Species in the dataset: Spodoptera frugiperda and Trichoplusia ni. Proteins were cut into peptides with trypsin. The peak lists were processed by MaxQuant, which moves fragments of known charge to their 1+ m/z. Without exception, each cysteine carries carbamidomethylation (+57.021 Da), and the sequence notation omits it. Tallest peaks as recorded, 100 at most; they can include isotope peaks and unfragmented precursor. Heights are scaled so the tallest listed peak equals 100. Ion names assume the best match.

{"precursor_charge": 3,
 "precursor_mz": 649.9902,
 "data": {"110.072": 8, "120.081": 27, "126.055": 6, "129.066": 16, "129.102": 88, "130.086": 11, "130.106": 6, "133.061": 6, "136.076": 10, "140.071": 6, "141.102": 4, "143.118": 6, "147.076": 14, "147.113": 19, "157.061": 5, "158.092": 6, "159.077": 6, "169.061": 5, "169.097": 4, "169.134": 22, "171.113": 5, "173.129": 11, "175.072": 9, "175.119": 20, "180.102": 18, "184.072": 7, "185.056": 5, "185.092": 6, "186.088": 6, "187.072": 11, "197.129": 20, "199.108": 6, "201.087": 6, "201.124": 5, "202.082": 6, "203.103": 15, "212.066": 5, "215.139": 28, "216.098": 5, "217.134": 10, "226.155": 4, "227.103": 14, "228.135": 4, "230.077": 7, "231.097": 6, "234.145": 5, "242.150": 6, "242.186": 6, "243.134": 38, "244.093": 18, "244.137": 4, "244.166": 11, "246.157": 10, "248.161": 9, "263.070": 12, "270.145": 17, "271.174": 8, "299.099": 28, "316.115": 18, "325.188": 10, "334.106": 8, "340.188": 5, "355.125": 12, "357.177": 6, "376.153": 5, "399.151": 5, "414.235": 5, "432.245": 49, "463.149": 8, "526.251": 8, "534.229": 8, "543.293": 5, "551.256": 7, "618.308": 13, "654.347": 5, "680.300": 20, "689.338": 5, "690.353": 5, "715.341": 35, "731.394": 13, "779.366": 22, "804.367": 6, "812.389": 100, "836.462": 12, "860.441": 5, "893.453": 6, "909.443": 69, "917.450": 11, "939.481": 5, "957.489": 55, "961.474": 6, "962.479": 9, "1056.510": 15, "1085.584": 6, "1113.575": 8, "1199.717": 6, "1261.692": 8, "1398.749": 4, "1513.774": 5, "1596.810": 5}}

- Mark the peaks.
  147.11 [y1 +K]; 248.16 [y2 +T]; 432.25 [y4 +PS]; 618.31 [y6 +GE]; 731.39 [y7 +I]; 860.44 [y8 +E]; 957.49 [y9 +P]; 1085.58 [y10 +K]; 543.29 [y10++]; 1398.75 [y13 +AEI]; 1513.77 [y14 +D]; 175.07 [b2 +SS]; 129.10 [y1-H2O]; 130.09 [y1-NH3]; 414.24 [y4-H2O]; 939.48 [y9-H2O]; 1596.81 [y15-CH4SO]; 157.06 [b2-H2O]; 270.15 [b3-H2O]; 147.08 [a2]; 130.11 [y1-H2O isotope]

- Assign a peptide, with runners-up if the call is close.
  SSLM[Oxidation]DAEIKPEIGEPSTK (confident)

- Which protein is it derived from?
  Moesin/ezrin/radixin homolog 1 (SFRICE_038992, A0A2H1X3H5, Spodoptera frugiperda), residues 428 to 445 (shared; other genes: 1).

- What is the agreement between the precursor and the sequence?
  Theoretical m/z = 649.9908, thus error = -1.0 ppm.

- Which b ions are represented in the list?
  b2.